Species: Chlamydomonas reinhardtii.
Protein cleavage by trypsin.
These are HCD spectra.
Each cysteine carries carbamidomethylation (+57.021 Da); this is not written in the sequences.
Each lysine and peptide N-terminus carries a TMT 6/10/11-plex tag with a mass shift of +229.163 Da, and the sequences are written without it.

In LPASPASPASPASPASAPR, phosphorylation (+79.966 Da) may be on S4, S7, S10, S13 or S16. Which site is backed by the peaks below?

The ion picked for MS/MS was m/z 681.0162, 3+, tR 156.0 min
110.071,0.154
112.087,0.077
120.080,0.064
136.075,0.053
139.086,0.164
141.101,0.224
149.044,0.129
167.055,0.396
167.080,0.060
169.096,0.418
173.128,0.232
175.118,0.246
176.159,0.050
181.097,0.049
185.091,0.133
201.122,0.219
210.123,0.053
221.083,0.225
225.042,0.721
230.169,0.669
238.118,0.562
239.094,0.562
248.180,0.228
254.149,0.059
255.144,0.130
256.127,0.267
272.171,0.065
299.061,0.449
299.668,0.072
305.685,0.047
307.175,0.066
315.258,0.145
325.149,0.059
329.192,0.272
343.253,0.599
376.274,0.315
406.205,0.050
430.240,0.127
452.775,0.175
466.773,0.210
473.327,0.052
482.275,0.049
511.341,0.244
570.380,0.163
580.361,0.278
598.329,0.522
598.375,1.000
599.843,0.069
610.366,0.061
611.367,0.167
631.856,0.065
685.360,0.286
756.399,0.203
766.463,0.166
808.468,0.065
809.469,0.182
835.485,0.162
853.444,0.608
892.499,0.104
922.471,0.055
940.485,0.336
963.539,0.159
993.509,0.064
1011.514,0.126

LPASPAS[Phospho]PASPASPASAPR, with S7 as the site. A fit to b4 at 598.375 and b6 at 766.463 is obtained with S7 and not with S4. ion(s): y10 at 940.485 and y11 at 1011.514 | fits: S7 | does not fit: S10. Fits S7, not S13: y7 at 685.360, y9 at 853.444 and y10 at 940.485.

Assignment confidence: confident, 99%
Peak annotations:
ion	m/z
immonium R-17	112.087
y1	175.118
cleaved tag	230.169
internal PAS-18	238.118
y2-17	255.144
internal PAS	256.127
y2	272.171
y6^2	299.668
a1	315.258
b1	343.253
y4	430.240
b3	511.341
a4	570.380
b4-18	580.361
y6	598.329
b4	598.375
y7	685.360
y8	756.399
b6	766.463
b7-98	835.485
y9	853.444
y10-18	922.471
y10	940.485
y11-18	993.509
y11	1011.514